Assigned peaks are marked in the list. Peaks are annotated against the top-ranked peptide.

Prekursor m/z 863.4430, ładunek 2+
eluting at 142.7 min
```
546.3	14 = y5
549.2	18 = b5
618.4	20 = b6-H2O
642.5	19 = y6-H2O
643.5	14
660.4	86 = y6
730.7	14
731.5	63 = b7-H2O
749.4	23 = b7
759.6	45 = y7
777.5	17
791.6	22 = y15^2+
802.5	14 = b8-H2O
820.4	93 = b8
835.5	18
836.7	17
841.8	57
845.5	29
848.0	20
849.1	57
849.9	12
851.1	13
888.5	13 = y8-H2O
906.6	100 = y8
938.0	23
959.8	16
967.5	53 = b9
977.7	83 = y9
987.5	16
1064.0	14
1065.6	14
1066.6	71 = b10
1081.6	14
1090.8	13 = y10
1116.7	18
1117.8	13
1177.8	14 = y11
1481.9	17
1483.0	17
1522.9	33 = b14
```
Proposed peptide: [Carbamyl]-TAFGESLAFVNTQLGK
Match confidence: likely, 80%
Other contenders: none of these (unlikely, 20%)
Precursor neutral mass: 1724.871 Da

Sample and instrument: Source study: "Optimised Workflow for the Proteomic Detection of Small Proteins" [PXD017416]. Organism(s): Bacillus subtilis subsp. subtilis str. 168. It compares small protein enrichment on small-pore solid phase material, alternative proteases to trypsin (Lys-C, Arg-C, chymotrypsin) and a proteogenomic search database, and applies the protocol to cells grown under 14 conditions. The peptides result from digestion with trypsin. The fragments were produced by CID. Fragment masses are of low resolution, good to about 0.5 m/z.